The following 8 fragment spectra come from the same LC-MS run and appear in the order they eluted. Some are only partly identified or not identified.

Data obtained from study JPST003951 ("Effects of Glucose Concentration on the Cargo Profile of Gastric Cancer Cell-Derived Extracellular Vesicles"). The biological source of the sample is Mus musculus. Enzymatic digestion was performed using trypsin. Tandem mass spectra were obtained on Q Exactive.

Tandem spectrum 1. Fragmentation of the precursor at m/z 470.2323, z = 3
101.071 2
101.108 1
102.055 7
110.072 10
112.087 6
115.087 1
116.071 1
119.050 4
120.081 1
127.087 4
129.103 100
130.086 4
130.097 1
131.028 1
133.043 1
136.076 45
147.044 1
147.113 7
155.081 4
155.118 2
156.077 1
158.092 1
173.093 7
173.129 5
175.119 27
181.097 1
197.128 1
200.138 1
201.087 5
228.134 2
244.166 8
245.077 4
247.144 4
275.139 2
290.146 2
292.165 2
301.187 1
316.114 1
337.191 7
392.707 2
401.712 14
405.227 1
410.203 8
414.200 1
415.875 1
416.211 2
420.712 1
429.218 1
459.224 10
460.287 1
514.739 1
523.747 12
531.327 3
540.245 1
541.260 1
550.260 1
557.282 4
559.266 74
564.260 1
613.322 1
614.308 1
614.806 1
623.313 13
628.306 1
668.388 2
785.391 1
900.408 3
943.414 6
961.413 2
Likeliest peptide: YKAEDEVQRDR
Certainty: near certain, 99%
Modifications: none | Theoretical neutral mass: 1407.6743 Da | Share of listed intensity explained: 57% | Precursor neutral mass: 1407.675 Da
Peaks accounted for: immonium Q (101.07); immonium K (101.11); immonium E (102.06); immonium R-NH3 (112.09); immonium Y (136.08); y(1)-NH3+ (158.09); int AE-CO (173.09); y(1)+ (175.12); int KA (200.14); int AE (201.09); int VQ (228.13); int ED (245.08); b(2)-NH3+ (275.14); y(2)+ (290.15); b(2)+ (292.17); int AED (316.11); y(5)++ (337.19); y(6)-H2O++ (392.71); y(6)++ (401.71); y(10)+++ (415.88); y(10)+++ M+1 (416.21); y(3)-NH3+ (429.22); y(7)++ (459.22); y(8)-H2O++ (514.74); y(8)++ (523.75); y(9)-H2O++ (550.26); y(4)-NH3+ (557.28); y(9)++ (559.27); y(10)-H2O++ (614.31); y(10)-NH3++ (614.81); y(10)++ (623.31); y(6)-NH3+ (785.39)

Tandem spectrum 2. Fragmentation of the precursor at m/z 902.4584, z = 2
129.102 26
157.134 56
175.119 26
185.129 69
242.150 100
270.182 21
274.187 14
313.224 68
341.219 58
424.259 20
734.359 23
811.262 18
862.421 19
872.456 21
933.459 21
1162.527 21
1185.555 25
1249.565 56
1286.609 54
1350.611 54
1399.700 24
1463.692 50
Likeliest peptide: AIGVLTSGGDAQGM(+15.99)NAAVR
Certainty: near certain, 99%
Modifications: oxidation on M14 | Theoretical neutral mass: 1802.8945 Da | Share of listed intensity explained: 90% | Precursor neutral mass: 1802.902 Da
Peaks accounted for: a(2)+ (157.13); y(1)+ (175.12); b(2)+ (185.13); b(3)+ (242.15); int IGV (270.18); y(2)+ (274.19); a(4)+ (313.22); b(4)+ (341.22); y(7)+ (734.36); y(8)+ (862.42); y(9)+ (933.46); y(12)+ (1162.53); y(13)-CH4SO+ (1185.56); y(13)+ (1249.57); y(14)-CH4SO+ (1286.61); y(14)+ (1350.61); y(15)-CH4SO+ (1399.70); y(15)+ (1463.69)

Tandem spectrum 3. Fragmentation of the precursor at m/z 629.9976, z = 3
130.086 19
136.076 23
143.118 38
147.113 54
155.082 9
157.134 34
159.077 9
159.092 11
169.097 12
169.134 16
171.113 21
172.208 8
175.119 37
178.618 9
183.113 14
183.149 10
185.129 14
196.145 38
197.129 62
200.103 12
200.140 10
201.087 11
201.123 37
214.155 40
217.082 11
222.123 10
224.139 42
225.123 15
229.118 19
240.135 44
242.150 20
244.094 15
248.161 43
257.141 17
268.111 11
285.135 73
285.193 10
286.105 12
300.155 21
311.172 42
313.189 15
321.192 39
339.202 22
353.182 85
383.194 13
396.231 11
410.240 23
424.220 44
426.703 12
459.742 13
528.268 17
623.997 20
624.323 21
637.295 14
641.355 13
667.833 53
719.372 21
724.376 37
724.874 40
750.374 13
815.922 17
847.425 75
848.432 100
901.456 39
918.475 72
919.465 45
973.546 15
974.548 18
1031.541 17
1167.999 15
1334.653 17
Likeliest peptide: QLQALSSELAQARDETK
Certainty: near certain, 99%
Modifications: none | Theoretical neutral mass: 1886.9698 Da | Share of listed intensity explained: 41% | Protein's organism: Mus musculus | Precursor neutral mass: 1886.971 Da
Peaks accounted for: y(1)-NH3+ (130.09); y(1)+ (147.11); a(2)+ (214.16); b(2)-H2O+ (224.14); b(2)-NH3+ (225.12); b(2)+ (242.15); y(2)+ (248.16); int LQA (313.19); b(3)-NH3+ (353.18); y(7)++ (424.22); y(8)++ (459.74); parent-H2O+++ (624.00); y(11)++ (624.32); b(6)+ (641.36); y(12)++ (667.83); y(6)+ (719.37); y(13)++ (724.38); y(13)++ M+1 (724.87); y(7)+ (847.43); y(8)+ (918.48); y(9)+ (1031.54); y(12)+ (1334.65)

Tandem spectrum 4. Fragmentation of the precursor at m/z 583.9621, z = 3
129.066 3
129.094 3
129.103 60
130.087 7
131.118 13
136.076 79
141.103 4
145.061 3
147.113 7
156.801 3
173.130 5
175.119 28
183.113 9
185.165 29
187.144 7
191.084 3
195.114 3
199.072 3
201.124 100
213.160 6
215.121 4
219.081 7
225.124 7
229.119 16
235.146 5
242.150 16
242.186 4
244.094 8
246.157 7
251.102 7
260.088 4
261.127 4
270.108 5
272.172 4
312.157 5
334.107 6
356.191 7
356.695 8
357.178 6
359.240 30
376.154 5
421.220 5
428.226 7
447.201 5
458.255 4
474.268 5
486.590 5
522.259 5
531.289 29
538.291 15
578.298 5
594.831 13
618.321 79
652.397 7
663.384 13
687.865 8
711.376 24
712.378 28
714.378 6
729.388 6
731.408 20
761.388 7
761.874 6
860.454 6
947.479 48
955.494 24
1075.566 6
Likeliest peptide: DLM(+15.99)ADLKSEISGDLAR
Certainty: near certain, 99%
Modifications: oxidation on M3 | Theoretical neutral mass: 1748.8615 Da | Share of listed intensity explained: 51% | Precursor neutral mass: 1748.864 Da
Peaks accounted for: int SG (145.06); y(1)+ (175.12); int M(+15.99)A-CO (191.08); a(2)+ (201.12); int M(+15.99)A (219.08); b(2)+ (229.12); int LK (242.19); y(2)+ (246.16); int SGD (260.09); int LM(+15.99) (261.13); b(3)-CH4SO+ (312.16); int M(+15.99)AD (334.11); int GDLA (357.18); y(3)+ (359.24); b(3)+ (376.15); y(4)+ (474.27); y(5)+ (531.29); y(10)++ (538.29); y(11)++ (594.83); y(6)+ (618.32); y(13)++ (687.87); y(7)-NH3+ (714.38); y(14)-CH4SO++ (729.39); y(7)+ (731.41); y(14)++ (761.39); y(8)+ (860.45); y(9)+ (947.48); y(10)+ (1075.57)

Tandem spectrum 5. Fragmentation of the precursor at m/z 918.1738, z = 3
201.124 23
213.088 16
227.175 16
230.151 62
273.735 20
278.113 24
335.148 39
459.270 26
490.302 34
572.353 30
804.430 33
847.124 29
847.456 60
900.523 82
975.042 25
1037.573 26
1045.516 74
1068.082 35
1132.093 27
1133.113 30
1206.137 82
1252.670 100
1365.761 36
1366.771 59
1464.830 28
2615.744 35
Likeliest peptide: ITKFENAFLSHVISQHQSLLGNIR
Certainty: very likely, 90%
Modifications: none | Theoretical neutral mass: 2751.4820 Da | Share of listed intensity explained: 58% | Protein's organism: Mus musculus | Precursor neutral mass: 2751.500 Da
Peaks accounted for: int LS (201.12); int LL (227.18); int TK (230.15); y(4)+ (459.27); b(4)+ (490.30); y(5)+ (572.35); b(7)+ (804.43); y(8)+ (900.52); y(17)++ (975.04); y(9)+ (1037.57); y(20)++ (1132.09); y(11)+ (1252.67); y(12)+ (1365.76); y(12)+ M+1 (1366.77); y(13)+ (1464.83)

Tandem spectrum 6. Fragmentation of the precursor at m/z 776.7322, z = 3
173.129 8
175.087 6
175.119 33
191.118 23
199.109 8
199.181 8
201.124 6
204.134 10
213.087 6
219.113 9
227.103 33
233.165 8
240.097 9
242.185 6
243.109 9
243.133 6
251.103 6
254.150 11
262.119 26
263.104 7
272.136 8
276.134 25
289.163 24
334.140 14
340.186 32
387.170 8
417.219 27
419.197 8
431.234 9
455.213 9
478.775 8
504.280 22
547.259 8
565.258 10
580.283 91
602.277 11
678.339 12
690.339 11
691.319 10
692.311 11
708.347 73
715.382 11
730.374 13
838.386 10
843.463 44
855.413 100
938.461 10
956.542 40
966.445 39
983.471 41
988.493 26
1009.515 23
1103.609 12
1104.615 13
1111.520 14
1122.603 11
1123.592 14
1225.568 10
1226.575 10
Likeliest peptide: LKFDPELLFNQQFQYQNR
Certainty: near certain, 99%
Modifications: none | Theoretical neutral mass: 2327.1699 Da | Share of listed intensity explained: 73% | Protein's organism: Mus musculus | Precursor neutral mass: 2327.175 Da
Peaks accounted for: y(1)+ (175.12); int PE-CO (199.11); int DP (213.09); int PE (227.10); b(2)+ (242.19); int NQ (243.11); int EL (243.13); int FN (262.12); int FD (263.10); y(2)-NH3+ (272.14); int QF (276.13); y(2)+ (289.16); int PEL (340.19); y(3)+ (417.22); int DPEL (455.21); b(8)++ (478.78); b(4)+ (504.28); y(4)+ (580.28); y(5)-NH3+ (691.32); y(5)+ (708.35); b(6)+ (730.37); y(6)-NH3+ (838.39); b(7)+ (843.46); y(6)+ (855.41); b(8)+ (956.54); y(7)-NH3+ (966.45); y(7)+ (983.47); b(9)+ (1103.61); b(9)+ M+1 (1104.62); y(8)+ (1111.52); y(9)+ (1225.57); y(9)+ M+1 (1226.58)

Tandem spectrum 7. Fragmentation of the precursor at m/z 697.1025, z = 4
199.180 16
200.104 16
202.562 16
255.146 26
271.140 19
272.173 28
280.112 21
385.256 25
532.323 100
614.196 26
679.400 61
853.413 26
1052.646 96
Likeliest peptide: IGKEQELFFFHELSPGSC(+57.02)FFLPR
Certainty: toss-up, 60%
Precursor neutral mass: 2784.381 Da
Peaks accounted for: y(2)-NH3+ (255.15); y(2)+ (272.17); y(3)+ (385.26); y(4)+ (532.32); y(5)+ (679.40)

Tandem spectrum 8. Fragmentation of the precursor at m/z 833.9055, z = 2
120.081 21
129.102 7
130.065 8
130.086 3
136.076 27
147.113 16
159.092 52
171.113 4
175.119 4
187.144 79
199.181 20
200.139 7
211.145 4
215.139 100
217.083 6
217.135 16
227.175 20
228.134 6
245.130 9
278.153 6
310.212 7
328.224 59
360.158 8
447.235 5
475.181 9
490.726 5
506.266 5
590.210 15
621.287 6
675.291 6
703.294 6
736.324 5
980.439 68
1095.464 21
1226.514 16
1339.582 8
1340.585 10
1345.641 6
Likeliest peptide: TIILMDPFDDDLMK
Certainty: near certain, 99%
Modifications: none | Theoretical neutral mass: 1665.7994 Da | Share of listed intensity explained: 80% | Protein's organism: Mus musculus | Precursor neutral mass: 1665.796 Da
Peaks accounted for: immonium F (120.08); y(1)-H2O+ (129.10); y(1)-NH3+ (130.09); y(1)+ (147.11); a(2)+ (187.14); int II-CO (199.18); b(2)+ (215.14); int PF-CO (217.14); int II (227.18); int PF (245.13); y(2)+ (278.15); b(3)-H2O+ (310.21); b(3)+ (328.22); int LMD (360.16); int DPFD (475.18); y(8)++ (490.73); y(4)+ (506.27); int PFDDD (590.21); y(5)+ (621.29); int PFDDDL (703.29); y(6)+ (736.32); y(8)+ (980.44); y(9)+ (1095.46); y(10)+ (1226.51); y(11)+ (1339.58); y(11)+ M+1 (1340.59)